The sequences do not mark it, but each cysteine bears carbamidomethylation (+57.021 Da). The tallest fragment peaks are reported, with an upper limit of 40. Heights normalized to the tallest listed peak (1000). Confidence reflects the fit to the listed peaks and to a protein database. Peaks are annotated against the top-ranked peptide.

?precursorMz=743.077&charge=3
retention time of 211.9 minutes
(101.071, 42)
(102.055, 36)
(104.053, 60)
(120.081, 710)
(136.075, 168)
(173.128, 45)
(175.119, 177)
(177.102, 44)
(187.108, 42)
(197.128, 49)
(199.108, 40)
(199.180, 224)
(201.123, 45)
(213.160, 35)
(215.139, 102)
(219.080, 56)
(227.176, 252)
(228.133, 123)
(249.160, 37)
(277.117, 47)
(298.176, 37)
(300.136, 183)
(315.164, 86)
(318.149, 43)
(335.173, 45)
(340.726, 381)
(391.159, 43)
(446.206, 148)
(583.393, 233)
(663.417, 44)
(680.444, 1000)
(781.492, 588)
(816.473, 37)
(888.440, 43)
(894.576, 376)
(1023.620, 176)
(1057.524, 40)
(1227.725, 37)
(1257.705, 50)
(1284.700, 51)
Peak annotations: {"101.071": "Imm-Q", "102.055": "Imm-E", "104.053": "Imm-M", "120.081": "Imm-F", "173.128": "internal-TV-CO", "175.119": "y1", "187.108": "internal-SV", "197.128": "internal-PV", "199.108": "internal-PT", "201.123": "internal-TV", "213.160": "internal-VL", "215.139": "internal-IT", "219.080": "b2", "228.133": "internal-VQ", "277.117": "internal-FE", "298.176": "internal-PTV", "300.136": "b3-H2O", "315.164": "internal-SVQ", "318.149": "b3", "340.726": "y6²⁺", "391.159": "internal-GGFE", "446.206": "b4", "583.393": "y5", "663.417": "y6-NH3", "680.444": "y6", "781.492": "y7", "894.576": "y8", "1023.620": "y9"}
Shortlist:
#1 MSVQPTVSLGGFEITPPVVLR [0.99]
Molecular formula: C101H167N25O29S
Calculated mass: 2226.2082 Da
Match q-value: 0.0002
Protein: Nucleophosmin (NPM1, P06748)
Residues: 81-101
Residues whose order the peaks leave open: M1-S2, P5-F12, P17-L20

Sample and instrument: Biological source: Homo sapiens. Recorded for this sample: material: tumor tissue; clinical group: papillary craniopharyngioma. Cleaved with trypsin. Mass spectrometer Q Exactive Plus, fragmentation HCD.